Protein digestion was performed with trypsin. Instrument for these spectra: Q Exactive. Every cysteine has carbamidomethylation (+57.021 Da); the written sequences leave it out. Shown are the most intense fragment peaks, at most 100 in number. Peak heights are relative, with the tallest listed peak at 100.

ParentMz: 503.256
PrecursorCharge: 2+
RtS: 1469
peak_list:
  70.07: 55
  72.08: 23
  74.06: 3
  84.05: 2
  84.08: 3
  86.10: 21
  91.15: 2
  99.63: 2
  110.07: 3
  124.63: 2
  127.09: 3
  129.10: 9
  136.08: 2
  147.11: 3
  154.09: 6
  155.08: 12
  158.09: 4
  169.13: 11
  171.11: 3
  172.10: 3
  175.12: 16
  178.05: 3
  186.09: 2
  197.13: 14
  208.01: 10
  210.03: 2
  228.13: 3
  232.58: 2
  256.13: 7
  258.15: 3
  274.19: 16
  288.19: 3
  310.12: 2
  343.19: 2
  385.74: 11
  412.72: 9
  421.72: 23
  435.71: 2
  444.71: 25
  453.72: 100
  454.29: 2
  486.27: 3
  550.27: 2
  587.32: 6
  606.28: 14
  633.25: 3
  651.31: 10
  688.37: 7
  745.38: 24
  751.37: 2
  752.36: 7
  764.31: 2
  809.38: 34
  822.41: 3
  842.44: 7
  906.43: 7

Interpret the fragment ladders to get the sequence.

The precursor appears at m/z 503.256 with charge 2+; its neutral mass is 1004.497 Da.

y ions in order from the C-terminus, measured from water plus a proton (19.018):
y1 175.12: +156.10 = R
y2 274.19: +99.07 = V
y4 550.27: +276.08 = maybe E + M(+15.99); order not shown
y5 651.31: +101.04 = T
y6 752.36: +101.05 = T
y7 809.38: +57.02 = G
y8 906.43: +97.05 = P
Difference between MH+ and the last y ion: 99.07 = V

Putting the steps together: VPGTT[276.08 Da]VR. This is not a full sequence.

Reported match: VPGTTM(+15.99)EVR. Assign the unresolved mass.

276.08: M(+15.99)E, 276.078 by calculation
The peptide's calculated mass is 1004.496 Da.

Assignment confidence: near certain
Fragment ions: 70.07 (P immonium), 72.08 (V immonium), 74.06 (T immonium), 84.05 (E-18 immonium), 127.09 (int. PG-28), 155.08 (int. PG), 158.09 (y1-17), 169.13 (a2), 175.12 (y1), 197.13 (b2), 256.13 (int. PGT), 274.19 (y2), 421.72 (y8-64^2+), 444.71 (y8-18^2+), 453.72 (y8^2+), 550.27 (y4), 633.25 (int. PGTTM(+15.99)E), 651.31 (y5), 745.38 (y7-64), 752.36 (y6), 809.38 (y7), 842.44 (y8-64), 906.43 (y8)